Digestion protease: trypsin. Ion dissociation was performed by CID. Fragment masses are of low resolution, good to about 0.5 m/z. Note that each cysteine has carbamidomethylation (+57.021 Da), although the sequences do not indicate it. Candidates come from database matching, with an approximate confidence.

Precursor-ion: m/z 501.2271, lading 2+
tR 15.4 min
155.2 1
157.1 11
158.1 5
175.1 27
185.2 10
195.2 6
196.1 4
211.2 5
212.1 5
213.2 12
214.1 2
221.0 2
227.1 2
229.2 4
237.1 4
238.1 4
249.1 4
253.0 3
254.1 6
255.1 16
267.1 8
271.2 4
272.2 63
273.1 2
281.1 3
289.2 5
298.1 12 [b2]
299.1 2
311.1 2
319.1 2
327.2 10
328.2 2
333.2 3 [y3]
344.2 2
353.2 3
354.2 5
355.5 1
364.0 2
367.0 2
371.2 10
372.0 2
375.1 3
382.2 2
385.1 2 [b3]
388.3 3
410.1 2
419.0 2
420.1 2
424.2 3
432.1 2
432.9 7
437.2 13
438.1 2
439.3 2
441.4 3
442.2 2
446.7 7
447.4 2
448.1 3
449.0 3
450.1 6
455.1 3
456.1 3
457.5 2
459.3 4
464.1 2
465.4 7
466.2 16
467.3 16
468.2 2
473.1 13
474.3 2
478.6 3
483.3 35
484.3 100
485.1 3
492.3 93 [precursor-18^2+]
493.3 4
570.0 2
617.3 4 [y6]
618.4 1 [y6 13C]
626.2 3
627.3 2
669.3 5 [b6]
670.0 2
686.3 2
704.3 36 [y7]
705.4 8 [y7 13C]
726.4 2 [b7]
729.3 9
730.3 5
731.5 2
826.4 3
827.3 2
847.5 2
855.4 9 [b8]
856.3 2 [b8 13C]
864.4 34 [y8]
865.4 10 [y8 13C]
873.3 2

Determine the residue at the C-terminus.
Residue: lysine (K).

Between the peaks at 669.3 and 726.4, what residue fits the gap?
The match is glycine (G): gap 57.1, residue mass 57.0.

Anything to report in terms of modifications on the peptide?
Modifications to report: none.

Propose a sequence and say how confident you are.
HCSANVGEK
Reliability: 0.99
Alternatives: none